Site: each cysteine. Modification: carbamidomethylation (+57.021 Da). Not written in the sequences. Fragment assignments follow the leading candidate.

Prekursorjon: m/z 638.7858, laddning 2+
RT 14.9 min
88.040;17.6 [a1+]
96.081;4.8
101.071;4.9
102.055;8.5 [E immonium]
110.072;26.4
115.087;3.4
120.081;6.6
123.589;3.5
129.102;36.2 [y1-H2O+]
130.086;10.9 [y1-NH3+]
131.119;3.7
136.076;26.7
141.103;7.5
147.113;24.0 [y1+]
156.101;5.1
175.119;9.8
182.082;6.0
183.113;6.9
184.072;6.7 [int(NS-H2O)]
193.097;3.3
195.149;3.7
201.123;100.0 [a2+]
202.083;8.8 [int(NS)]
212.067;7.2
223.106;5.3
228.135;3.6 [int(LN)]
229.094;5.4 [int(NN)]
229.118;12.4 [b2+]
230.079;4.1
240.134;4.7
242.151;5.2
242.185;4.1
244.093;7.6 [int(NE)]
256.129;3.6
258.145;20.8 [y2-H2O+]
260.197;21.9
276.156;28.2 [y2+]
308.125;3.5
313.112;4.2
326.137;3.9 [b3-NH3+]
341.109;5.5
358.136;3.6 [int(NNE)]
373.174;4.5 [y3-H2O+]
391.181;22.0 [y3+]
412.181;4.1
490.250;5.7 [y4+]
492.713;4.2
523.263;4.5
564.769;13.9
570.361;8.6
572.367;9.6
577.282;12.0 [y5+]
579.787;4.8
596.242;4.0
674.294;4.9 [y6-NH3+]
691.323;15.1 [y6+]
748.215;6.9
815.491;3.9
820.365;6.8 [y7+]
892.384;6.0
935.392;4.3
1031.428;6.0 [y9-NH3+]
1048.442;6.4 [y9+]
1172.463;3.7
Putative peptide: DLNNENSVDEK (prob. 0.99)
Mods: none
Molecular formula: C50H81N15O24
Theoretical neutral mass: 1275.5579 Da
Intensity explained: 59%
Bond coverage: 8 of 10
Protein: Cullin-1, putative (PF3D7_0811000, Q8IAU5)
Position in protein: 456-466
Observed mass: 1275.557 Da

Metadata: The sample originates from Plasmodium falciparum 3D7. Sample details: genotype: episomal PfRbx1-myc expression; treatment: Myc-Trap immunoprecipitation; extract: anti-Myc immunoprecipitate eluate. Proteins were digested with trypsin. Mass spectrometer Q Exactive HF, fragmentation HCD.